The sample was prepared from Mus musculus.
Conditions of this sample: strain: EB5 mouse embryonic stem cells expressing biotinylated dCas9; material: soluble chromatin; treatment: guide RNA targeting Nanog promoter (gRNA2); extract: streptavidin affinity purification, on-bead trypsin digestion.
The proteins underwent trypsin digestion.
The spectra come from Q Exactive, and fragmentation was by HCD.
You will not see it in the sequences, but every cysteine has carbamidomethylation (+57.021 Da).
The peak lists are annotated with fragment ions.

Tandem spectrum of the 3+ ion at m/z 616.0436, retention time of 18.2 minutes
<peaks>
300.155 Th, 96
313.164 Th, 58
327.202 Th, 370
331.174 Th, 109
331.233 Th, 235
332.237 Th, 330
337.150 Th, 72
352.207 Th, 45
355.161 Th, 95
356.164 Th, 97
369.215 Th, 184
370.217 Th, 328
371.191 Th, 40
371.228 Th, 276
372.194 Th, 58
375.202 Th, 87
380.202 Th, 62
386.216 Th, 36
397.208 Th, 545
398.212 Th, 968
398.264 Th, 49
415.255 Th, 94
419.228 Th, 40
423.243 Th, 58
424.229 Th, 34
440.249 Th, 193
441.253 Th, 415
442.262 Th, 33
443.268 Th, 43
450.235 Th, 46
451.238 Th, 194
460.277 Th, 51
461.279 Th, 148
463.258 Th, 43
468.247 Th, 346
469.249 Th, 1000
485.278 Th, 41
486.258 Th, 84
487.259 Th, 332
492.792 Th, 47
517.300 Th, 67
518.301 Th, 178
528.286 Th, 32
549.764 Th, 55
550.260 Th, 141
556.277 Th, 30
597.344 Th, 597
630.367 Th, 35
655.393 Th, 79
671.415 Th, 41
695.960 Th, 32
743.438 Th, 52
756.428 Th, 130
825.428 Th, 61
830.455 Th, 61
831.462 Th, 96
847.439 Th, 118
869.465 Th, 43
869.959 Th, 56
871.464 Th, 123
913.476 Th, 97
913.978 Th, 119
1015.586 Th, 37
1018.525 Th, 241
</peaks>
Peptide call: no confident match
Observed mass: 1845.109 Da